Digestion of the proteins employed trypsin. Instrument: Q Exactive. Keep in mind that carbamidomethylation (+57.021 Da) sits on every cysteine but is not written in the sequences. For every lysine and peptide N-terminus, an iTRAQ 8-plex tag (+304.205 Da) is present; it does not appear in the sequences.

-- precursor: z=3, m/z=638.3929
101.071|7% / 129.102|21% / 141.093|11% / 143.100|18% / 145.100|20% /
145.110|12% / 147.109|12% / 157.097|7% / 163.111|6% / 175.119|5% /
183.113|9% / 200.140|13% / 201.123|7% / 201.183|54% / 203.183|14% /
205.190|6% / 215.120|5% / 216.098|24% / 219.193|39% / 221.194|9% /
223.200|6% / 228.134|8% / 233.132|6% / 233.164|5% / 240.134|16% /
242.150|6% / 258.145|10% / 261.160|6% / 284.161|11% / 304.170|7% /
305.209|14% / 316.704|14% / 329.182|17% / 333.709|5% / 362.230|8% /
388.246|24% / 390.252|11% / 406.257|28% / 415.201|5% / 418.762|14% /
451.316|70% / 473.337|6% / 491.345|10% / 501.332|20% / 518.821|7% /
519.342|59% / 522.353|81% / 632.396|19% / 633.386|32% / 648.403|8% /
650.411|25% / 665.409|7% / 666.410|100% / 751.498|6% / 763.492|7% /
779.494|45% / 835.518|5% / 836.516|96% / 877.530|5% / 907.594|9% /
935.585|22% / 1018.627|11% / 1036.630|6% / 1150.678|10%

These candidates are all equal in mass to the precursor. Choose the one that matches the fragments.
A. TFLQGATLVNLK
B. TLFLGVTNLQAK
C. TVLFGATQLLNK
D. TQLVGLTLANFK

Answer: B (TLFLGVTNLQAK).

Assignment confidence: high, 99%
Ion assignments: 101.071: immonium Q, 129.102: int GV-CO, 157.097: int GV, 183.113: int VT-H2O, 200.140: int NL-CO, 201.123: int VT, 216.098: int TN, 228.134: int NL, 233.164: int LF-CO, 240.134: int GVT-H2O, 242.150: int LQ, 258.145: int GVT, 261.160: int LF, 305.209: intact tag, 329.182: int TNL, 406.257: b1, 451.316: y1, 491.345: a2, 501.332: b2-H2O, 519.342: b2, 522.353: y2, 632.396: y3-H2O, 633.386: y3-NH3, 648.403: b3-H2O, 650.411: y3, 666.410: b3, 751.498: a4, 763.492: y4, 779.494: b4, 836.516: b5, 877.530: y5, 907.594: a6, 935.585: b6, 1018.627: b7-H2O, 1036.630: b7, 1150.678: b8